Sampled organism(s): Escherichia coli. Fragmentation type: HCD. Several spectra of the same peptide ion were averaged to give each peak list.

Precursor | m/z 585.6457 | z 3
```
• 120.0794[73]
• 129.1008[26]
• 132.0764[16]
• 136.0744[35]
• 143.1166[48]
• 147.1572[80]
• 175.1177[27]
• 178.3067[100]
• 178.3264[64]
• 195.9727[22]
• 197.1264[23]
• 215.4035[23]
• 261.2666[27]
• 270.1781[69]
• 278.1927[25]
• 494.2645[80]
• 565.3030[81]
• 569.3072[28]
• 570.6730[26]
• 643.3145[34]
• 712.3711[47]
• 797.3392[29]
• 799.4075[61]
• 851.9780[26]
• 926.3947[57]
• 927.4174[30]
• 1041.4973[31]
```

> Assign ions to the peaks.
175.1177,y1+ +R
494.2645,y4+ +GVY
565.3030,y5+ +A
712.3711,y6+ +F
799.4075,y7+ +S
1041.4973,y10+ +GNA
643.3145,y12++ +PF
270.1781,b3+ +GLV
143.1166,a2+
120.0794,imm F
136.0744,imm Y

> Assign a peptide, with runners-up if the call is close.
GLVLSPFGNASFAGVYR
Reliability: 0.99

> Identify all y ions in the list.
y1, y4, y5, y6, y7, y10 and y12.

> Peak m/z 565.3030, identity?
Ion: y5+. m/z: 565.3030. Corresponds to the last 5 residues (AGVYR), charge 1+.